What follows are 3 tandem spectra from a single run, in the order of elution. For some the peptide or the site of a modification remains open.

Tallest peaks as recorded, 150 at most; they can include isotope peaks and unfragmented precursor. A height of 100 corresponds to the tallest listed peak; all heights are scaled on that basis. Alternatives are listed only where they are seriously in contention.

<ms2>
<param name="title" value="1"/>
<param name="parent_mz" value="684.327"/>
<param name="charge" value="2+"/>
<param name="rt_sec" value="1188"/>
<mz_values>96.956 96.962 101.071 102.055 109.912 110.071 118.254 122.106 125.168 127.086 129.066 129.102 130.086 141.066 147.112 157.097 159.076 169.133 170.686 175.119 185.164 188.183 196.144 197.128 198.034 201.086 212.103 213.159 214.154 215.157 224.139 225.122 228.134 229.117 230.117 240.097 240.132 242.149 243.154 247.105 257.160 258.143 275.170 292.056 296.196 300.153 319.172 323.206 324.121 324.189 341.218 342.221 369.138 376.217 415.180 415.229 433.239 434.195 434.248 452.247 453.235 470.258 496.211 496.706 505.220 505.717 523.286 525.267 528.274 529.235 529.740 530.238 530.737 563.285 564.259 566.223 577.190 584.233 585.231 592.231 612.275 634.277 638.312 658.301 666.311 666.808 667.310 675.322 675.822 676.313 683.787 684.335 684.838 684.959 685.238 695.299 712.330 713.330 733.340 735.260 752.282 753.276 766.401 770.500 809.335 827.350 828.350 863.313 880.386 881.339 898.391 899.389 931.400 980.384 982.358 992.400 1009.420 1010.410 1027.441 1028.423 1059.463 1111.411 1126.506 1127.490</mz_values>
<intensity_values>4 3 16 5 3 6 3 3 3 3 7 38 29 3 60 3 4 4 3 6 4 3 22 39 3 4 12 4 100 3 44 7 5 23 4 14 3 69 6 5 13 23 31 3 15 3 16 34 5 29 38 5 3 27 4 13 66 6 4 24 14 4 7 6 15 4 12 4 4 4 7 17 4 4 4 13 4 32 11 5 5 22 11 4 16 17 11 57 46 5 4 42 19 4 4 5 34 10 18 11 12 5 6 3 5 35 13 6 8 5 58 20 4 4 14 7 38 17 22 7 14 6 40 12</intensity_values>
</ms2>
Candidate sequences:
* QLVEADKC(triox)GTQK (0.90)
Modified residues: trioxidation on C8
Matched intensity: 69%
Assignments: 101.071 -> a1+; 102.055 -> imm E; 129.102 -> y1-H2O+; 130.086 -> y1-NH3+; 141.066 -> internal-GT-H2O; 147.112 -> y1+; 159.076 -> internal-GT; 185.164 -> internal-LV-CO; 201.086 -> internal-EA; 213.159 -> internal-LV; 214.154 -> a2+; 215.157 -> a2+ 13C; 224.139 -> b2-H2O+; 225.122 -> b2-NH3+; 229.117 -> internal-VE; 242.149 -> b2+; 243.154 -> b2+ 13C; 257.160 -> y2-H2O+; 258.143 -> y2-NH3+; 275.170 -> y2+; 300.153 -> internal-VEA; 323.206 -> b3-H2O+; 324.189 -> b3-NH3+; 341.218 -> b3+; 342.221 -> b3+ 13C; 376.217 -> y3+; 415.180 -> internal-VEAD; 415.229 -> y4-H2O+; 433.239 -> y4+; 452.247 -> b4-H2O+; 453.235 -> b4-NH3+; 470.258 -> b4+; 505.220 -> y9-H2O++; 505.717 -> y9-H2O++ 13C; 523.286 -> b5-H2O+; 566.223 -> y5-H2O+; 584.233 -> y5+; 585.231 -> y5+ 13C; 638.312 -> b6-H2O+; 675.322 -> prec-H2O++; 675.822 -> prec-H2O++ 13C; 695.299 -> y6-NH3+; 712.330 -> y6+; 713.330 -> y6+ 13C; 766.401 -> b7-H2O+; 809.335 -> y7-H2O+; 827.350 -> y7+; 828.350 -> y7+ 13C; 880.386 -> y8-H2O+; 898.391 -> y8+; 899.389 -> y8+ 13C; 1009.420 -> y9-H2O+; 1010.410 -> y9-NH3+; 1027.441 -> y9+; 1126.506 -> y10+

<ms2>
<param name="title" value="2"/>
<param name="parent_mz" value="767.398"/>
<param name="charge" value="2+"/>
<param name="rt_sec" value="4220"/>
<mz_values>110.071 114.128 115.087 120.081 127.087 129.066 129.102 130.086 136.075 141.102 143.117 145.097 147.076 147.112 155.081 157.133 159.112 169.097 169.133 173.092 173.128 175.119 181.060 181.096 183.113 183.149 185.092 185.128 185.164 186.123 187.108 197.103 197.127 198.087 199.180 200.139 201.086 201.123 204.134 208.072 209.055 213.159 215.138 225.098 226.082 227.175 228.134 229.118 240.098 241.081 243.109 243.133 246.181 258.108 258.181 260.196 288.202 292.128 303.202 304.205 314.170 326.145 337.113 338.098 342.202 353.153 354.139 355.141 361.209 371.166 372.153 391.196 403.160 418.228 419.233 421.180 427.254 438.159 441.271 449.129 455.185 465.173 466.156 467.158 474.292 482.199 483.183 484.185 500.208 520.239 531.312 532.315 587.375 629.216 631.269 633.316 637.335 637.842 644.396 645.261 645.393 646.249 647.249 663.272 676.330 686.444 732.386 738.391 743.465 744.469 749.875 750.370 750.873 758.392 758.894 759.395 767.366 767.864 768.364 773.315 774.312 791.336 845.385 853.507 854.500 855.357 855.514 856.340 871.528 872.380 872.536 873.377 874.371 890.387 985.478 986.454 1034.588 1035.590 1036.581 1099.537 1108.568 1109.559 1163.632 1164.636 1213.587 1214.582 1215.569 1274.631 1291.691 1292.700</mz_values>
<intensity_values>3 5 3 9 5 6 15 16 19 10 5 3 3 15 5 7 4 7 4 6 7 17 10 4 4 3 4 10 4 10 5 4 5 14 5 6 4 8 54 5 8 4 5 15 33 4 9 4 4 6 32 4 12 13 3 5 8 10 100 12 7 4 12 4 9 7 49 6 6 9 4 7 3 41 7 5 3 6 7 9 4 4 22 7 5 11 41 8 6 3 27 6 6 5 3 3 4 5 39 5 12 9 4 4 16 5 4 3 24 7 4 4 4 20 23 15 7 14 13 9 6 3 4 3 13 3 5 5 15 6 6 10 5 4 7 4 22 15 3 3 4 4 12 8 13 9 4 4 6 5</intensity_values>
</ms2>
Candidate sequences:
* QNQEYQVLLD(cam)VK (0.35)
* QNQEYQVLLDVK(cam) (0.30)
* something unlisted (0.35)
Assignments (first sequence): 129.102 -> y1-H2O+; 130.086 -> y1-NH3+; 136.075 -> imm Y; 147.112 -> y1+; 185.164 -> internal-VL-CO; 199.180 -> internal-LL-CO; 200.139 -> internal-QV-CO; 213.159 -> internal-VL; 225.098 -> b2-H2O+; 226.082 -> b2-NH3+; 227.175 -> internal-LL; 228.134 -> internal-QV; 240.098 -> internal-QE-H2O; 243.109 -> b2+; 246.181 -> y2+; 258.108 -> internal-QE; 292.128 -> internal-YQ; 353.153 -> b3-H2O+; 354.139 -> b3-NH3+; 355.141 -> b3-NH3+ 13C; 371.166 -> b3+; 372.153 -> internal-NQE; 391.196 -> internal-YQV; 418.228 -> y3+; 419.233 -> y3+ 13C; 482.199 -> b4-H2O+; 483.183 -> b4-NH3+; 484.185 -> b4-NH3+ 13C; 500.208 -> b4+; 520.239 -> internal-EYQV; 531.312 -> y4+; 532.315 -> y4+ 13C; 637.335 -> y10-H2O++; 637.842 -> y10-H2O++ 13C; 644.396 -> y5+; 645.261 -> b5-H2O+; 645.393 -> y5+ 13C; 646.249 -> b5-NH3+; 647.249 -> b5-NH3+ 13C; 663.272 -> b5+; 743.465 -> y6+; 744.469 -> y6+ 13C; 758.392 -> prec-H2O++; 758.894 -> prec-H2O++ 13C; 759.395 -> prec-H2O++ 13C2; 773.315 -> b6-H2O+; 774.312 -> b6-H2O+ 13C; 791.336 -> b6+; 853.507 -> y7-H2O+; 854.500 -> y7-NH3+; 871.528 -> y7+; 872.380 -> b7-H2O+; 872.536 -> y7+ 13C; 873.377 -> b7-NH3+; 985.478 -> b8-H2O+; 986.454 -> b8-NH3+; 1034.588 -> y8+; 1035.590 -> y8+ 13C; 1099.537 -> b9-NH3+; 1163.632 -> y9+; 1164.636 -> y9+ 13C; 1291.691 -> y10+; 1292.700 -> y10+ 13C

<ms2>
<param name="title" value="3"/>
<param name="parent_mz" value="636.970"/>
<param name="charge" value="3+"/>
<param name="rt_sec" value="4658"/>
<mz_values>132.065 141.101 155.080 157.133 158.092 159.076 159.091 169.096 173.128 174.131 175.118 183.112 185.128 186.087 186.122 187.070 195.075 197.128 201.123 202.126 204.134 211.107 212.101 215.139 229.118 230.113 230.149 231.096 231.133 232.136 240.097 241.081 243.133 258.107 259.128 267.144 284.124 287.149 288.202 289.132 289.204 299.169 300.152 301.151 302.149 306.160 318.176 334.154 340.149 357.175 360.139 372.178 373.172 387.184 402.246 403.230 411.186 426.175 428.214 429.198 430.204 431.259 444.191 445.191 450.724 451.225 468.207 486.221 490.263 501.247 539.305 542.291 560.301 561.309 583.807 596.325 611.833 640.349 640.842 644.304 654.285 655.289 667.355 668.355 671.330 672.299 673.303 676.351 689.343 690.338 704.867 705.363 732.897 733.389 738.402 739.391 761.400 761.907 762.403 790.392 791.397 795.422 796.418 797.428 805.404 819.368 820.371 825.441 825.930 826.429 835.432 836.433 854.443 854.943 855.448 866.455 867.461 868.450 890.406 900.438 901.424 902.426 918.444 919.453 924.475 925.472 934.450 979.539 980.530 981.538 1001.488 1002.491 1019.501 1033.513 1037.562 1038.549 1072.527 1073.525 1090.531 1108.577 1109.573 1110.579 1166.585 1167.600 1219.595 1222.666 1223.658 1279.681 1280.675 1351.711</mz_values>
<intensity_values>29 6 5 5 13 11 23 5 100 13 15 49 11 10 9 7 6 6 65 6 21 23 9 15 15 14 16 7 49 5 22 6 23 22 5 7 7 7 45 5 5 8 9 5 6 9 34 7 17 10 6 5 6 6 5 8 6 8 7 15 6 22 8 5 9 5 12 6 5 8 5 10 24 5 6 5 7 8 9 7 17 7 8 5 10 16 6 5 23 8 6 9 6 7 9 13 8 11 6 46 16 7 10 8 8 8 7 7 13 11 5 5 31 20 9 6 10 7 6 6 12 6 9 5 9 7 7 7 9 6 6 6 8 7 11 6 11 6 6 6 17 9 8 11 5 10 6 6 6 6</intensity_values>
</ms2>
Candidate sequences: none found

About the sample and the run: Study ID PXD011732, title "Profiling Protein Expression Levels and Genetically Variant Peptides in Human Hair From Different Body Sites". Source species: Homo sapiens. The peptides result from digestion with trypsin. The instrument in this experiment was Q Exactive; ions were fragmented by HCD.